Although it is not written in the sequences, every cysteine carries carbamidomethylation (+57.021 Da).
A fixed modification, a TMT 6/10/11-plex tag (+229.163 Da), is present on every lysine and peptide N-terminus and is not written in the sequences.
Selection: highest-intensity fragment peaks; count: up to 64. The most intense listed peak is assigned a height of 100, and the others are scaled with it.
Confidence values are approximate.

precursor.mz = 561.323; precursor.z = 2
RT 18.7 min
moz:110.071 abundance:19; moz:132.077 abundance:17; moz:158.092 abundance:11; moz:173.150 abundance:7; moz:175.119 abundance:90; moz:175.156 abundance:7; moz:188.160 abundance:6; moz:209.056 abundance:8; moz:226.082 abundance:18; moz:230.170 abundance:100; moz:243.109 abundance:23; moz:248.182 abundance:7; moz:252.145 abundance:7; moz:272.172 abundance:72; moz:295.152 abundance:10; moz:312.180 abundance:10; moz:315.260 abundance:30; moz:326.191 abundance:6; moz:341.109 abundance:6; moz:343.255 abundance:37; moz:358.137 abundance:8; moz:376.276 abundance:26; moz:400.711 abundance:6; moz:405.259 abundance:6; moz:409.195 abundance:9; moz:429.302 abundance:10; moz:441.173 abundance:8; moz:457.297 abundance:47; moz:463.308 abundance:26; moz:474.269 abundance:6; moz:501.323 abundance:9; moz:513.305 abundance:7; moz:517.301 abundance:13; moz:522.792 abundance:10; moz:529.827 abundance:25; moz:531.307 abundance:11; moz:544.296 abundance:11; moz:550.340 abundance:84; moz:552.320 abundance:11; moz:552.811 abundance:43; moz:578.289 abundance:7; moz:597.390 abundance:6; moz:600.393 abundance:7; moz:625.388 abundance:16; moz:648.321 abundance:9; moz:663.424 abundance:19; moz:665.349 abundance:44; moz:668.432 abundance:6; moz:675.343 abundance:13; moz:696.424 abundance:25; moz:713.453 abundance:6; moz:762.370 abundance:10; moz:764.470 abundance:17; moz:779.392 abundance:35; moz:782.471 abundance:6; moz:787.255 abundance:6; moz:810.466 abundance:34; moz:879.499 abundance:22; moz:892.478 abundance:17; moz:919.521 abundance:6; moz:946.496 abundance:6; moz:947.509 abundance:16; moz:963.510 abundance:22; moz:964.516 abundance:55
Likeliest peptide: LNPAANHR
Probability correct: 99%
Also possible: none in contention
Calculated mass: 1120.6304 Da; Intensity explained: 49%; Measured neutral mass: 1120.631 Da; Residues whose order the peaks leave open: P3-A4
Ions assigned:
ion	m/z
intact tag	230.170
y1	175.119
b2	457.297
y6	665.349
p-NH3++	552.811
b1	343.255
y7	779.392
b6	810.466
a1	315.260
b5	696.424
immonium H	110.071
b4	625.388
p-H2O++	552.320
y1-NH3	158.092
y2	312.180
y2-NH3	295.152
a2	429.302
y7-NH3	762.370
y6-NH3	648.321
y3-NH3	409.195
b7++	474.269
a6	782.471
a4	597.390
a5	668.432

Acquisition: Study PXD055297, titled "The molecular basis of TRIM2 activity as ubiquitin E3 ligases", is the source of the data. Species in the dataset: Homo sapiens and Mus musculus. Sample details: method: TMT isobaric labelling, high pH reversed-phase fractionation, nanoLC-MS/MS DDA; fraction: fraction 10. Proteins were subjected to digestion with trypsin. The fragments were produced by HCD.